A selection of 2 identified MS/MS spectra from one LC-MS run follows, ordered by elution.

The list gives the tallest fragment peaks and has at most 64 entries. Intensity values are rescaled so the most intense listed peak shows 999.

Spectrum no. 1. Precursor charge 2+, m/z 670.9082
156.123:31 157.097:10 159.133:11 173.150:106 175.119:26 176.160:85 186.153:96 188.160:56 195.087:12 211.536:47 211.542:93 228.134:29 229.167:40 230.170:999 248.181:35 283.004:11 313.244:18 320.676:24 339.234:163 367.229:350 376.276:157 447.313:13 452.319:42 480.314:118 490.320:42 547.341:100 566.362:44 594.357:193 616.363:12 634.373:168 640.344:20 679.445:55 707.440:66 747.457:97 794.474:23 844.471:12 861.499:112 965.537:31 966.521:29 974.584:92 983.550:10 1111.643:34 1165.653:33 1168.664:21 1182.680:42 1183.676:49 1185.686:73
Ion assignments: {"y1": 376.276, "y2": 490.320, "y3": 547.341, "y4": 634.373, "y5": 747.457, "y6": 861.499, "y7": 974.584, "b1": 367.229, "b2": 480.314, "b3": 594.357, "b4": 707.440, "b5": 794.474, "b7": 965.537, "y4-H2O": 616.363, "y6-NH3": 844.471, "a1": 339.234, "a2": 452.319, "a3": 566.362, "a4": 679.445, "int LN": 228.134, "whole tag": 230.170}
Hits:
- (tmt)-HLNLSGNK(tmt) | 99%

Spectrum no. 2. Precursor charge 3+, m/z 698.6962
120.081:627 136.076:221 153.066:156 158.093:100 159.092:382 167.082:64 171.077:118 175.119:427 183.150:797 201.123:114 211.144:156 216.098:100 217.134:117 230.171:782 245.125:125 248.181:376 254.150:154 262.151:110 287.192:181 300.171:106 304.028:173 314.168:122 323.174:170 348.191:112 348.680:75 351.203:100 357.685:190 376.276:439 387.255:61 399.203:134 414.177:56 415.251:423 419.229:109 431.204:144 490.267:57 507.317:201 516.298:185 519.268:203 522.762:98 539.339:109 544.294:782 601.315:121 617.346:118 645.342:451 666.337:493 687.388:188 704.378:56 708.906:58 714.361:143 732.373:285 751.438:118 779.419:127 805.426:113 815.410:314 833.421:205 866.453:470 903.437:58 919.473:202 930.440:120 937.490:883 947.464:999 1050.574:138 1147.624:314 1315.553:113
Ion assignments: {"y1": 175.119, "y2": 262.151, "y4": 519.268, "y5": 666.337, "y6": 779.419, "y7": 866.453, "y8": 937.490, "y9": 1050.574, "y10": 1147.624, "b1": 287.192, "b2": 415.251, "b3": 544.294, "b4": 645.342, "b5": 732.373, "b6": 833.421, "b7": 947.464, "y1-NH3": 158.093, "y2-NH3": 245.125, "y3-NH3": 431.204, "y8-H2O": 919.473, "b5-H2O": 714.361, "b6-H2O": 815.410, "b7-NH3": 930.440, "a2": 387.255, "a3": 516.298, "a4": 617.346, "a5": 704.378, "a6": 805.426, "int PI-CO": 183.150, "int SI": 201.123, "int PI": 211.144, "int TN": 216.098, "int SIF": 348.191, "int ASIF": 419.229, "Imm-F": 120.081, "Imm-W": 159.092, "whole tag": 230.171}
Hits:
- (tmt)-GQETSTNPIASIFAWSR | 99%

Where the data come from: The sample was obtained from Mus musculus. Conditions of this sample: material: liver. The peptides result from digestion with trypsin. Data were collected on Q Exactive HF.